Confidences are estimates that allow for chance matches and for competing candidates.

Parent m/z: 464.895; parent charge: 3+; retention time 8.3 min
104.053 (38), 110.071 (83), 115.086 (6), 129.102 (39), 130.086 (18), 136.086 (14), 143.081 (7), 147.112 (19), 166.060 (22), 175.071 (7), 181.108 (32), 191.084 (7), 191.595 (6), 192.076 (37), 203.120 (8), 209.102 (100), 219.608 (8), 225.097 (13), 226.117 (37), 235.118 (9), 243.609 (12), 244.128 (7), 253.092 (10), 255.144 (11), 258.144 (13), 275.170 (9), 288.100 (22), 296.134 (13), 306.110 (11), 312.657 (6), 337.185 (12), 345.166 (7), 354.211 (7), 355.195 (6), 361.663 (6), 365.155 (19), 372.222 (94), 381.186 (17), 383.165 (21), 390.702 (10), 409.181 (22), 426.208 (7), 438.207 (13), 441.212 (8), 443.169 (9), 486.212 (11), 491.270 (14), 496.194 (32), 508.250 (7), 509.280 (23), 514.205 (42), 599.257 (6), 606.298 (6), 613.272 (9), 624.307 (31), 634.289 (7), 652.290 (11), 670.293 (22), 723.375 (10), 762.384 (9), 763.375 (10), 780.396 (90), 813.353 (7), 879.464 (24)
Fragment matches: [(147.11, "y(1)"), (275.17, "y(2)"), (372.22, "y(3)"), (509.28, "y(4)"), (255.14, "y(4)++"), (624.31, "y(5)"), (312.66, "y(5)++"), (723.38, "y(6)"), (780.40, "y(7)"), (390.70, "y(7)++"), (879.46, "y(8)"), (441.21, "y(12)+++"), (209.10, "b(2)"), (296.13, "b(3)"), (383.17, "b(4)"), (514.21, "b(5)"), (613.27, "b(6)"), (670.29, "b(7)"), (129.10, "y(1)-H2O"), (130.09, "y(1)-NH3"), (258.14, "y(2)-NH3"), (354.21, "y(3)-H2O"), (355.20, "y(3)-NH3"), (491.27, "y(4)-H2O"), (606.30, "y(5)-H2O"), (762.38, "y(7)-H2O"), (763.38, "y(7)-NH3"), (365.16, "b(4)-H2O"), (496.19, "b(5)-H2O"), (652.29, "b(7)-H2O"), (181.11, "a(2)"), (486.21, "a(5)"), (175.07, "int SS"), (225.10, "int HS"), (226.12, "int PQ"), (235.12, "int HP"), (253.09, "int DH"), (288.10, "int SSM-H2O"), (306.11, "int SSM"), (409.18, "int GVDH"), (443.17, "int HSSM"), (104.05, "imm. M"), (110.07, "imm. H")]
Ranking: {"AHSSMVGVDHPQK": "firm"}
Modified residues: none
Formula: C58H93N19O19S
Theoretical neutral mass: 1391.6616 Da
Explained intensity: 82%
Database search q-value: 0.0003
Observed mass: 1391.663 Da
Residues whose order the peaks leave open: none

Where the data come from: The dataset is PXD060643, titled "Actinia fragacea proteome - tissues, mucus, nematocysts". Organism: Actinia fragacea. Conditions of this sample: extract: SDT buffer protein extract, trypsin digest. Proteolysis: trypsin. The spectra were recorded on Q Exactive HF.